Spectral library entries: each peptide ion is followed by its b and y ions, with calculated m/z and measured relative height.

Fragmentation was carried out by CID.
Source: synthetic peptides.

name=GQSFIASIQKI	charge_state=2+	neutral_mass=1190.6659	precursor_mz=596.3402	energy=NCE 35
186.087;115 b_2
260.197;500 y_2
273.119;135 b_3
330.208;135 y_6(2+)
386.750;38 y_7(2+)
388.255;269 y_3
420.188;96 b_4
460.284;19 y_8(2+)
501.340;211 y_4
503.800;58 y_9(2+)
530.793;999 b_10(2+)
533.272;577 b_5
567.830;135 y_10(2+)
588.372;826 y_5
604.309;288 b_6
659.409;768 y_6
691.341;211 b_7
772.493;480 y_7
804.425;211 b_8
919.561;365 y_8
932.484;692 b_9
1006.593;596 y_9
1060.579;135 b_10

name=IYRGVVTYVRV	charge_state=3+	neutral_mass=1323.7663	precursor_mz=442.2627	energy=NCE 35
187.132;21 y_3(2+)
217.132;21 b_3(2+)
268.663;97 y_4(2+)
274.187;32 y_2
277.155;11 b_2
295.176;86 b_5(2+)
319.187;430 y_5(2+)
344.711;408 b_6(2+)
368.721;344 y_6(2+)
373.256;193 y_3
395.235;193 b_7(2+)
418.255;54 y_7(2+)
433.256;591 b_3
476.766;75 b_8(2+)
490.277;11 b_4
524.817;140 y_9(2+)
526.300;21 b_9(2+)
536.319;634 y_4
589.346;387 b_5
604.351;290 b_10(2+)
606.348;269 y_10(2+)
637.367;999 y_5
688.414;279 b_6
736.435;86 y_6
789.462;43 b_7

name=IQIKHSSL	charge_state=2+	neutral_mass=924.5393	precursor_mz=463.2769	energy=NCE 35
219.134;60 y_2
242.150;500 b_2
306.166;30 y_3
342.706;20 y_6(2+)
354.214;50 b_6(2+)
355.234;90 b_3
397.730;420 b_7(2+)
406.735;430 y_7(2+)
443.225;120 y_4
483.329;10 b_4
571.320;260 y_5
620.388;30 b_5
684.404;999 y_6
707.420;90 b_6
794.452;40 b_7
812.462;60 y_7

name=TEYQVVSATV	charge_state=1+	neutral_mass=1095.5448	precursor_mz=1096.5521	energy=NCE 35
394.161;20 b_3
476.271;10 y_5
522.219;60 b_4
575.340;40 y_6
621.288;250 b_5
703.398;80 y_7
720.356;539 b_6
807.388;170 b_7
866.462;50 y_8
878.425;979 b_8
979.473;999 b_9

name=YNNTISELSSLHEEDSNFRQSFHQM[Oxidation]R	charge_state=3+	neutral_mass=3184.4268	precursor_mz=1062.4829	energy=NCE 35
392.156;10 b_3
475.219;40 y_7(2+)
493.204;20 b_4
606.288;30 b_5
626.804;10 y_9(2+)
727.341;210 y_11(2+)
784.855;20 y_12(2+)
821.372;10 y_6
822.363;20 b_7
849.376;70 y_13(2+)
910.403;20 b_16(2+)
913.897;100 y_14(2+)
935.447;20 b_8
949.431;70 y_7
982.427;260 y_15(2+)
1022.479;20 b_9
1038.969;110 y_16(2+)
1082.485;150 y_17(2+)
1119.009;10 b_19(2+)
1126.001;400 y_18(2+)
1182.543;280 y_19(2+)
1226.554;10 b_21(2+)
1247.064;40 y_20(2+)
1290.580;999 y_21(2+)
1347.122;280 y_22(2+)
1359.654;30 b_12
1366.643;30 y_10
1368.618;30 b_23(2+)
1397.646;100 y_23(2+)
1453.675;30 y_11
1454.668;100 y_24(2+)
1488.697;20 b_13
1617.739;10 b_14
1732.766;40 b_15

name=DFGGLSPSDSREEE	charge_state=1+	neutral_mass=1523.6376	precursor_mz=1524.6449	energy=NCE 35
649.279;430 y_5
948.391;40 y_8
1035.422;20 y_9
1119.506;20 b_11
1148.507;20 y_10
1205.528;40 y_11
1248.549;30 b_12
1262.550;90 y_12
1377.592;100 b_13
1409.618;999 y_13

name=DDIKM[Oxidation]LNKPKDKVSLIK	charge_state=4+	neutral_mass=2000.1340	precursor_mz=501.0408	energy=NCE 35
147.113;40 y_1
187.144;20 y_3(2+)
231.061;140 b_2
260.197;40 y_2
280.194;60 y_5(2+)
343.222;40 y_9(3+)
344.145;180 b_3
373.281;40 y_3
385.920;40 y_10(3+)
401.755;100 y_7(2+)
423.934;40 y_11(3+)
438.896;280 b_11(3+)
460.313;480 y_4
461.629;140 y_12(3+)
465.803;80 y_8(2+)
472.240;899 b_4
481.594;380 b_12(3+)
487.752;140 b_8(2+)
510.641;100 y_13(3+)
514.329;519 y_9(2+)
543.627;60 b_14(3+)
553.339;220 y_14(3+)
559.381;240 y_5
578.377;60 y_10(2+)
581.322;160 b_15(3+)
591.034;999 y_15(3+)
600.326;160 b_10(2+)
619.017;440 b_16(3+)
619.276;599 b_5
629.376;160 y_16(3+)
635.398;60 y_11(2+)
657.840;180 b_11(2+)
687.476;60 y_6
691.940;60 y_12(2+)
721.887;120 b_12(2+)
732.360;20 b_6
765.458;120 y_13(2+)
771.421;40 b_13(2+)
802.503;40 y_7
814.937;20 b_14(2+)
829.505;40 y_14(2+)
846.403;40 b_7
871.479;40 b_15(2+)

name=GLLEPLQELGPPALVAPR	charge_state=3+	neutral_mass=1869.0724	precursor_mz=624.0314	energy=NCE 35
272.172;80 y_2
278.184;10 y_5(2+)
284.197;100 b_3
313.703;10 y_6(2+)
343.209;240 y_3
362.229;40 y_7(2+)
410.756;529 y_8(2+)
413.239;280 b_4
439.266;160 y_9(2+)
442.277;230 y_4
495.808;180 y_10(2+)
510.292;180 b_5
555.361;170 y_5
560.330;559 y_11(2+)
680.901;40 y_13(2+)
723.451;180 y_7
729.427;999 y_14(2+)
751.435;310 b_7
793.949;110 y_15(2+)
820.504;240 y_8
850.491;60 y_16(2+)
877.525;180 y_9
880.477;80 b_8
907.033;40 y_17(2+)
990.609;90 y_10
993.562;60 b_9
1050.583;110 b_10
1119.652;10 y_11
1315.726;10 b_13

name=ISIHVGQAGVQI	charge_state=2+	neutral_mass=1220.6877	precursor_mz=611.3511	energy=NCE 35
260.160;190 y_2
359.229;20 y_3
416.250;100 y_4
432.240;40 b_9(2+)
451.266;70 b_4
481.775;150 b_10(2+)
487.287;120 y_5
511.293;70 y_10(2+)
545.804;999 b_11(2+)
550.335;100 b_5
554.809;60 y_11(2+)
672.367;70 y_7
735.415;180 b_7
771.436;60 y_8
806.452;220 b_8
863.473;130 b_9
908.495;50 y_9
962.542;759 b_10
1021.579;20 y_10
1090.600;40 b_11

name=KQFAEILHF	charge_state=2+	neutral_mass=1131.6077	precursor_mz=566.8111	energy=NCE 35
166.086;30 y_1
257.161;70 b_2
302.658;10 b_5(2+)
303.145;390 y_2
365.200;20 y_6(2+)
404.229;50 b_3
416.229;150 y_3
438.734;20 y_7(2+)
475.266;240 b_4
484.272;999 b_8(2+)
502.764;70 y_8(2+)
529.313;250 y_4
604.309;100 b_5
658.356;100 y_5
717.393;160 b_6
729.393;190 y_6
830.477;849 b_7
876.461;579 y_7
967.536;50 b_8
1004.520;440 y_8

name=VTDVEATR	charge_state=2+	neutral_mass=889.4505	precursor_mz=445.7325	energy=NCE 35
175.119;80 y_1
201.123;320 b_2
276.167;50 y_2
288.161;10 y_5(2+)
316.150;120 b_3
345.674;40 y_6(2+)
347.204;170 y_3
396.198;60 y_7(2+)
415.219;240 b_4
476.246;440 y_4
544.261;90 b_5
575.315;180 y_5
615.298;30 b_6
690.342;999 y_6
716.346;20 b_7
791.389;130 y_7

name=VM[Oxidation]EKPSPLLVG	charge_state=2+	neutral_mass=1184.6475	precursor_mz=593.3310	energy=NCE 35
175.108;20 y_2
247.111;20 b_2
288.192;10 y_3
376.154;20 b_3
401.276;10 y_4
405.758;20 y_8(2+)
449.739;40 b_8(2+)
470.279;30 y_9(2+)
498.329;40 y_5
504.249;140 b_4
506.281;500 b_9(2+)
543.797;40 y_10(2+)
555.815;999 b_10(2+)
585.361;90 y_6
682.413;30 y_7
688.333;40 b_6
810.508;10 y_8
898.470;60 b_8
939.551;40 y_9
1011.554;190 b_9

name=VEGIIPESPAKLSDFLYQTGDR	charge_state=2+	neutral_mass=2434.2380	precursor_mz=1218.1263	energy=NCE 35
399.224;30 b_4
448.215;20 y_4
512.308;30 b_5
576.274;20 y_5
721.867;10 y_12(2+)
738.403;20 b_7
739.337;60 y_6
805.912;60 y_14(2+)
825.435;20 b_8
849.428;120 y_15(2+)
852.421;40 y_7
962.476;999 y_17(2+)
999.489;430 y_8
1019.018;220 y_18(2+)
1075.560;30 y_19(2+)
1104.071;400 y_20(2+)
1114.516;50 y_9
1121.620;20 b_11
1201.548;150 y_10
1234.704;20 b_12
1314.632;160 y_11
1321.736;20 b_13
1436.763;250 b_14
1442.727;50 y_12
1513.765;20 y_13
1610.817;240 y_14
1696.916;20 b_16
1697.849;160 y_15
1826.892;20 y_16
1859.979;10 b_17
1923.945;529 y_17